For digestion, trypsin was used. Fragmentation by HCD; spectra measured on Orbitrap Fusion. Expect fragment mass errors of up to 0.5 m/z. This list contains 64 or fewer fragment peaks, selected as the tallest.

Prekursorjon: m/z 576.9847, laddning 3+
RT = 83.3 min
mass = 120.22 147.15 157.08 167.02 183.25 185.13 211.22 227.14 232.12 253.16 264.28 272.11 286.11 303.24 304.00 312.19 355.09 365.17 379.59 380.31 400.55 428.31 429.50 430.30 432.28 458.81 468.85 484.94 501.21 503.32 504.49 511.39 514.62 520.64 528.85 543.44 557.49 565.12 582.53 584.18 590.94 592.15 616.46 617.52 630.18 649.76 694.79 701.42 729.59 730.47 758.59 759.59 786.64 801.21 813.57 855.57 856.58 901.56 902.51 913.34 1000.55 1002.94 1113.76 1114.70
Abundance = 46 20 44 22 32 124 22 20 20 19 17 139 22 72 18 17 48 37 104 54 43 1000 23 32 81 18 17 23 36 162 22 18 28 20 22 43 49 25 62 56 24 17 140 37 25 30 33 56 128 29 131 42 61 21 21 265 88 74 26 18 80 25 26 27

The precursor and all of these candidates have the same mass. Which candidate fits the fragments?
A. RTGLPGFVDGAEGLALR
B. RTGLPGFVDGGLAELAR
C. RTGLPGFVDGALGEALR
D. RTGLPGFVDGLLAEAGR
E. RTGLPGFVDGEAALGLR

D, namely RTGLPGFVDGLLAEAGR. Matches (b and y ions) = 9 for A, 9 for B, 8 for C, 16 for D and 10 for E.

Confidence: near certain, 99%
Fragment matches: 120.22 = imm. F, 232.12 = y2, 303.24 = y3, 428.31 = b4, 429.50 = b4 iso1, 432.28 = y4, 503.32 = y5, 504.49 = y5 iso1, 557.49 = b11 2+, 582.53 = b6, 616.46 = y6, 617.52 = y6 iso1, 729.59 = y7, 730.47 = y7 iso1, 786.64 = y8, 901.56 = y9, 902.51 = y9 iso1, 1113.76 = b11